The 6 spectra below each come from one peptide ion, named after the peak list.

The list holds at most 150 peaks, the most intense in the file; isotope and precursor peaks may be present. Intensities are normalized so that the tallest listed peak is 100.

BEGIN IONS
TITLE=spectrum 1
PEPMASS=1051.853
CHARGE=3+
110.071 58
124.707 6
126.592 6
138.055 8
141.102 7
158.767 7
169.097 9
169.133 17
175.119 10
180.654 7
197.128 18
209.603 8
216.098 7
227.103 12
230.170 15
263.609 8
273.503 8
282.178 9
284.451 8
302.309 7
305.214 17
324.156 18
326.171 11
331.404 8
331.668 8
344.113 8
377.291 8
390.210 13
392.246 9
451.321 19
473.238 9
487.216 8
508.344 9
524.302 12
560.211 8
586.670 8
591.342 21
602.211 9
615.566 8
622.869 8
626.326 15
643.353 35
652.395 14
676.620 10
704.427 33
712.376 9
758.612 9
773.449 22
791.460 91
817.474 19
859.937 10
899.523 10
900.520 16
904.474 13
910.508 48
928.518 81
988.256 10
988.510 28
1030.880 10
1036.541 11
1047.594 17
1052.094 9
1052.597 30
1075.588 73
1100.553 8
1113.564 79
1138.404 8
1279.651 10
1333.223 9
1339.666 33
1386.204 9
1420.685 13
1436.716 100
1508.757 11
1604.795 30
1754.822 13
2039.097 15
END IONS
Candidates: {"[+304.2071]-ANTLSHFPVEC[+45.9877]PAPPEPAQSSPGVSQR": "good"}
Organism: Mus musculus
Peaks accounted for: 110.071 is immonium H; 141.102 is PA-CO internal; 169.097 is PA internal; 169.133 is PV-CO internal; 175.119 is y1; 197.128 is PV internal; 216.098 is NT internal; 227.103 is PE internal; 305.214 is cleaved tag; 324.156 is PPE internal; 326.171 is PVE internal; 390.210 is y3; 473.238 is y9²⁺; 591.342 is b3; 626.326 is y6-NH3; 643.353 is y6; 704.427 is b4; 712.376 is y7-H2O; 773.449 is b5-H2O; 791.460 is b5; 900.520 is a6; 910.508 is b6-H2O; 928.518 is b6; 1047.594 is a7; 1075.588 is b7; 1113.564 is y11; 1339.666 is y13; 1436.716 is y14; 1604.795 is y16

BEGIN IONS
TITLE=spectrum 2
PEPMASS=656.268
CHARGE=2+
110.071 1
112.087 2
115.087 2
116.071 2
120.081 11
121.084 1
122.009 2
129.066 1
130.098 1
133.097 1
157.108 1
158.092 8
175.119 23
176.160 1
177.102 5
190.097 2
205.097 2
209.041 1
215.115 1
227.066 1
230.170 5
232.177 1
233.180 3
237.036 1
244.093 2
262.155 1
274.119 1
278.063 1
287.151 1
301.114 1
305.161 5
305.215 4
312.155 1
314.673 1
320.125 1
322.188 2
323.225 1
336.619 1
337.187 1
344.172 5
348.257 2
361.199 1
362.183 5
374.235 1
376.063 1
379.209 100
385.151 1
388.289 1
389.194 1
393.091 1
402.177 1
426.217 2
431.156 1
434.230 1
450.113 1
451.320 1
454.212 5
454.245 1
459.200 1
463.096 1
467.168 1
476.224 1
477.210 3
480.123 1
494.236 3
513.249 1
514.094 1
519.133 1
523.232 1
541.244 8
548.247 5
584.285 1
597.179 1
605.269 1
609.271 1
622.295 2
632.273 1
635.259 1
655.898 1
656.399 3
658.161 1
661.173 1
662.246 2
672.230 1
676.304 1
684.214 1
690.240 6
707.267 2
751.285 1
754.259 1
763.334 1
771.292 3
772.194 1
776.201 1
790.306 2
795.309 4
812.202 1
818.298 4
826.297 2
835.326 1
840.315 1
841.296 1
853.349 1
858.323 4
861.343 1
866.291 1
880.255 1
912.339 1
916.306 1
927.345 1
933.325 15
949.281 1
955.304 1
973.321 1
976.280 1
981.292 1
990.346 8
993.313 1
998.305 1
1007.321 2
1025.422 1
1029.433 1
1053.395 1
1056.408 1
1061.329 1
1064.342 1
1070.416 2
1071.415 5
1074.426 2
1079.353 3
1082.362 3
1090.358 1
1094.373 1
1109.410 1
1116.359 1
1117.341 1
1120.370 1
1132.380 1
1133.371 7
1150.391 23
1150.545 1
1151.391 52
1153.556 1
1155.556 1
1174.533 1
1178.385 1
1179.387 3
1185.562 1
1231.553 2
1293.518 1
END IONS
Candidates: {"[+304.2071]-C[+45.9877]SC[+45.9877]QDGFR": "good"}
Peaks accounted for: 112.087 is immonium R-NH3; 120.081 is immonium F; 121.084 is immonium F 13C; 157.108 is y1-H2O; 158.092 is y1-NH3; 175.119 is y1; 177.102 is GF-CO internal; 205.097 is GF internal; 209.041 is SC[+45.9877]-CO internal; 237.036 is SC[+45.9877] internal; 244.093 is QD internal; 278.063 is C[+45.9877]Q internal; 301.114 is QDG internal; 305.161 is y2-NH3; 305.215 is cleaved tag; 320.125 is DGF internal; 322.188 is y2; 361.199 is y3-H2O; 362.183 is y3-NH3; 379.209 is y3; 393.091 is C[+45.9877]QD internal; 426.217 is a1; 450.113 is C[+45.9877]QDG internal; 454.212 is b1; 476.224 is y4-H2O; 477.210 is y4-NH3; 480.123 is SC[+45.9877]QD internal; 494.236 is y4; 513.249 is a2; 523.232 is b2-H2O; 541.244 is b2; 605.269 is y5-NH3; 622.295 is y5; 662.246 is a3; 672.230 is b3-H2O; 690.240 is b3; 754.259 is y6-NH3; 771.292 is y6; 790.306 is a4; 818.298 is b4; 840.315 is y7-H2O; 841.296 is y7-NH3; 858.323 is y7; 916.306 is b5-NH3; 933.325 is b5; 973.321 is b6-NH3; 990.346 is b6

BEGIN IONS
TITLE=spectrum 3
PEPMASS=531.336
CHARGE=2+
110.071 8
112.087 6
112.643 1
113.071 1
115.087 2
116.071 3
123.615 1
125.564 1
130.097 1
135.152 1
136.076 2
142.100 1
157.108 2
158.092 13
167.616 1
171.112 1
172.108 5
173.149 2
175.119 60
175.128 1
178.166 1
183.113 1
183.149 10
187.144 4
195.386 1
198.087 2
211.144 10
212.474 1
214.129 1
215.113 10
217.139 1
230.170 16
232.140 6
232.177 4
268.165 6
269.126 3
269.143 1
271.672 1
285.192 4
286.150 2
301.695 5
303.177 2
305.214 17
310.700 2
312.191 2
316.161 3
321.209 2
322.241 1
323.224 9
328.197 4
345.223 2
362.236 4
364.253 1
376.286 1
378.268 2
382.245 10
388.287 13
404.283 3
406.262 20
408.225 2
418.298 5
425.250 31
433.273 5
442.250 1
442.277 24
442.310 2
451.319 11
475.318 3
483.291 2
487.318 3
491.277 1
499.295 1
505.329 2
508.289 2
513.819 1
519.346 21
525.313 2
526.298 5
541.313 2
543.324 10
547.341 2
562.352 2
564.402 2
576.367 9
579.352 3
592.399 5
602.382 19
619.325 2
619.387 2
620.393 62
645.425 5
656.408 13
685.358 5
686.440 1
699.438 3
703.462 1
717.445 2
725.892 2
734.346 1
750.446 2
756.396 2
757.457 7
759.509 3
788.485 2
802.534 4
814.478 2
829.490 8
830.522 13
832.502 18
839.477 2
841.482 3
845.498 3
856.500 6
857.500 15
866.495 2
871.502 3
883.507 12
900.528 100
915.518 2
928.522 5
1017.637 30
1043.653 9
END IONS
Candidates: {"(tmtpro)-TLTPLGR": "good", "(tmtpro)-TLTPIGR": "speculative"}
The sequence fits with Ile and with Leu.
Explained intensity: 47%
Order not shown by the fragments: none
Peaks accounted for for the first candidate: 112.087 is immonium R-NH3; 135.152 is reporter; 157.108 is y1-H2O; 158.092 is y1-NH3; 171.112 is LG internal; 175.119 is y1; 183.149 is PL-CO internal; 211.144 is PL internal; 214.129 is y2-H2O; 215.113 is y2-NH3; 232.140 is y2; 268.165 is PLG internal; 305.214 is cleaved tag; 312.191 is LTP internal; 328.197 is y3-NH3; 345.223 is y3; 378.268 is a1; 406.262 is b1; 425.250 is y4-NH3; 442.277 is y4; 519.346 is b2; 525.313 is y5-H2O; 526.298 is y5-NH3; 543.324 is y5; 592.399 is a3; 602.382 is b3-H2O; 620.393 is b3; 656.408 is y6; 699.438 is b4-H2O; 717.445 is b4; 802.534 is a5; 830.522 is b5

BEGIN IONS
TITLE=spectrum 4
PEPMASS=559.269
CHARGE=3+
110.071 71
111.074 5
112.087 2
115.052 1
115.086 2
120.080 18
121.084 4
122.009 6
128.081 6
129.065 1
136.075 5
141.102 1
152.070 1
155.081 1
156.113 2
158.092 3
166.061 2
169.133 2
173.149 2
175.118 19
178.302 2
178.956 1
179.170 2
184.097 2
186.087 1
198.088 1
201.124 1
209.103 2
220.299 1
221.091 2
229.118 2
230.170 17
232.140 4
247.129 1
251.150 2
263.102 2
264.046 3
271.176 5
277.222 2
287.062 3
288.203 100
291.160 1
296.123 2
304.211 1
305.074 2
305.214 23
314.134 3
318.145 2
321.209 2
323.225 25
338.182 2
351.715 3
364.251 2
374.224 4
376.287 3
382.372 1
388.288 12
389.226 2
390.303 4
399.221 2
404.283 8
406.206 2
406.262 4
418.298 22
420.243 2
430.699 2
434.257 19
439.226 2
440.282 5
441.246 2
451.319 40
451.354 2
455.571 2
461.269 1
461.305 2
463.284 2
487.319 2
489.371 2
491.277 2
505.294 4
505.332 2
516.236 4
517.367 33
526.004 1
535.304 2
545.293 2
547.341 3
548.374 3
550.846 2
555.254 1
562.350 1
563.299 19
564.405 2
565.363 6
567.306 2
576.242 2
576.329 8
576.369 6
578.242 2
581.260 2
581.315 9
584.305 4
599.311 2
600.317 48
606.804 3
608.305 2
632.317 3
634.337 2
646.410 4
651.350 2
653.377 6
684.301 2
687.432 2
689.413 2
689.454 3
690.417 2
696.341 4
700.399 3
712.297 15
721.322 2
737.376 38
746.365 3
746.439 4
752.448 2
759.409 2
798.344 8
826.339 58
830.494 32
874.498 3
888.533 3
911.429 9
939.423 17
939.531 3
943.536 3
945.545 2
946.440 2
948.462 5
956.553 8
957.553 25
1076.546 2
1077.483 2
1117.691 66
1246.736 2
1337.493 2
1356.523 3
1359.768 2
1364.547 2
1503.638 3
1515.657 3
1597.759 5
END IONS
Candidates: {"[+304.2071]-EEC[+45.9877]NIHC[+45.9877]K[+304.2071]": "good"}
Organism: Mus musculus
Peaks accounted for: 110.071 is immonium H; 111.074 is immonium H 13C; 305.214 is cleaved tag; 406.262 is a1; 434.257 is b1; 451.319 is y1; 535.304 is a2; 545.293 is b2-H2O; 563.299 is b2; 600.317 is y2; 684.301 is a3; 712.297 is b3; 737.376 is y3; 798.344 is a4; 826.339 is b4; 911.429 is a5; 939.423 is b5

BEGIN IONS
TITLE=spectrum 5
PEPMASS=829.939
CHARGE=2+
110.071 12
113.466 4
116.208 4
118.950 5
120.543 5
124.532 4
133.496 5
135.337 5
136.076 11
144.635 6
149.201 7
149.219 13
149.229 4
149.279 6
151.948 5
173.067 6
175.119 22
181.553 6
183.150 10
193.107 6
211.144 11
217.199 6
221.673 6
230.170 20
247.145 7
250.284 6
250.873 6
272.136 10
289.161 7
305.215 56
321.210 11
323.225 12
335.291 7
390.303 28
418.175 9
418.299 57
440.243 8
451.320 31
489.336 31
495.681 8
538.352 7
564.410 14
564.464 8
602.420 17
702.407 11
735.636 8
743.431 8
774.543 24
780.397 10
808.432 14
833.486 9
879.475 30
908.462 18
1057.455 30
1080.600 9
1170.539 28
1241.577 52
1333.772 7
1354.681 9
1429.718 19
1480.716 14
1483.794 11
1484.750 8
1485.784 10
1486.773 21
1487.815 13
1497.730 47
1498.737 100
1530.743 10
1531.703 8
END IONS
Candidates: {"[+304.2071]-IAIC[+45.9877]GAISQYNR": "good"}
Organism: Mus musculus
Peaks accounted for: 136.076 is immonium Y; 175.119 is y1; 272.136 is y2-NH3; 289.161 is y2; 305.215 is cleaved tag; 390.303 is a1; 418.299 is b1; 489.336 is b2; 602.420 is b3; 780.397 is y6; 808.432 is b5; 879.475 is b6; 908.462 is y8; 1057.455 is y9; 1170.539 is y10; 1241.577 is y11; 1484.750 is b11

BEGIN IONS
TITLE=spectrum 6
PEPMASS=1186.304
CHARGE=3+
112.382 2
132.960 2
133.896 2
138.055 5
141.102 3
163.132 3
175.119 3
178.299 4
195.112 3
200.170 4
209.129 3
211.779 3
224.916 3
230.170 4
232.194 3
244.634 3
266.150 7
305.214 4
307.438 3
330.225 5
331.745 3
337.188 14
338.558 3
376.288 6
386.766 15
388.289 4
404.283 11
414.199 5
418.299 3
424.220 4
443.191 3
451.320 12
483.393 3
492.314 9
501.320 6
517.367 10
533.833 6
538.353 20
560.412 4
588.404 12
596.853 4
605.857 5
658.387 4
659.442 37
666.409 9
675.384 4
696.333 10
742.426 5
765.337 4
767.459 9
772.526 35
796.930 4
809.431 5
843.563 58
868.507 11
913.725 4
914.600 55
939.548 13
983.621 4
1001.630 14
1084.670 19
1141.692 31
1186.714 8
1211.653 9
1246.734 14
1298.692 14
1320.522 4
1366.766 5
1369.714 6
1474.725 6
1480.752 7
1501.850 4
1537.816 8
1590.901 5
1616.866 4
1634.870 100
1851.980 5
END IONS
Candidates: {"(tmtpro)-VLAALAASTGSSSVASSSAPPAASSGQATTQSK(tmtpro)": "firm"}
Explained intensity: 75%
Organism: Mus musculus
Order not shown by the fragments: T9-S11, S12-A15, S16-A19, P21-A22, S25-Q27
Peaks accounted for: 195.112 is PP internal; 266.150 is APP internal; 305.214 is cleaved tag; 337.188 is APPA internal; 376.288 is a1; 404.283 is b1; 414.199 is PAASS internal; 424.220 is PPAAS internal; 451.320 is y1; 517.367 is b2; 538.353 is y2; 560.412 is a3; 588.404 is b3; 659.442 is b4; 666.409 is y3; 767.459 is y4; 772.526 is b5; 809.431 is y14-NH3²⁺; 843.563 is b6; 868.507 is y5; 914.600 is b7; 939.548 is y6; 983.621 is b8-H2O; 1001.630 is b8; 1084.670 is b9-H2O; 1141.692 is b10-H2O; 1211.653 is y9; 1246.734 is b11; 1298.692 is y10; 1369.714 is y11; 1501.850 is b14-H2O; 1537.816 is y13; 1590.901 is b15; 1616.866 is y14-H2O; 1634.870 is y14

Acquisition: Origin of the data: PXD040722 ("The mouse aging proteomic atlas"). The sample comes from Mus musculus. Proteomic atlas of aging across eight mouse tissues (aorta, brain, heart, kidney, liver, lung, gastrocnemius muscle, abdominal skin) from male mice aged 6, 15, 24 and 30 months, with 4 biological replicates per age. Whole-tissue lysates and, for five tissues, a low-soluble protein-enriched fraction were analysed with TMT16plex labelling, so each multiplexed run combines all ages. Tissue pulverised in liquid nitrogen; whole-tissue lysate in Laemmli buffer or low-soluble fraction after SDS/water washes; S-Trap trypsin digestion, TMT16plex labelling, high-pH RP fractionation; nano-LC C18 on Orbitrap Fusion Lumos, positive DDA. Digestion enzyme: trypsin. The instrument in this experiment was Orbitrap Fusion Lumos.